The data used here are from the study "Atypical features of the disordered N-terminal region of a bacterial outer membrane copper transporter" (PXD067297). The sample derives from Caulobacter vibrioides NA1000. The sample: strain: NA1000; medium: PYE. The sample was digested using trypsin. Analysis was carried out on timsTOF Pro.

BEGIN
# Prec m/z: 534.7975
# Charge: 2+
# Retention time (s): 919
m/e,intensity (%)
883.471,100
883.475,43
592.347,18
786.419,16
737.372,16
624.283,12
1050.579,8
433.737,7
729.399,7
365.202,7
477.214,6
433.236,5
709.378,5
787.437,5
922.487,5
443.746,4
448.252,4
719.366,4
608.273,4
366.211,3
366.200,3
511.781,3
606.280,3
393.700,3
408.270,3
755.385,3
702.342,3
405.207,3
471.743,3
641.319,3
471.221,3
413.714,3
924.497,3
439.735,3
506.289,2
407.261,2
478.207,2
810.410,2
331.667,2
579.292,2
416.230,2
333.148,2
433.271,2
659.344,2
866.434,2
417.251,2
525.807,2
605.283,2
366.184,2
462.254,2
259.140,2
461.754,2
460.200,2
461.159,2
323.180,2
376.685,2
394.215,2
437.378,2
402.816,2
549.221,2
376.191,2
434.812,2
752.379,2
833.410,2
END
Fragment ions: {"y3 +FLK": 407.261, "y5 +GQ": 592.347, "y6 +H": 729.399, "y6^2": 365.202, "y7 +G": 786.419, "y8 +P": 883.475, "y9^2 +K": 506.289, "b7^2": 331.667, "b8^2 +F": 405.207, "b9 +L": 922.487, "b9^2": 461.754, "y8-NH3^2": 433.737, "int PGHGQF": 624.283, "b9^2 13C": 462.254}
Best hit: GKPGHGQFLK, probability 99%
Mods: none | Theoretical neutral mass: 1067.5876 Da | Precursor error: -6.7 ppm | Protein: Inositol-1-monophosphatase (suhB, Q9A3D5) | Cleavage: one end was not made by the enzyme | Residues whose order the peaks leave open: G6-Q7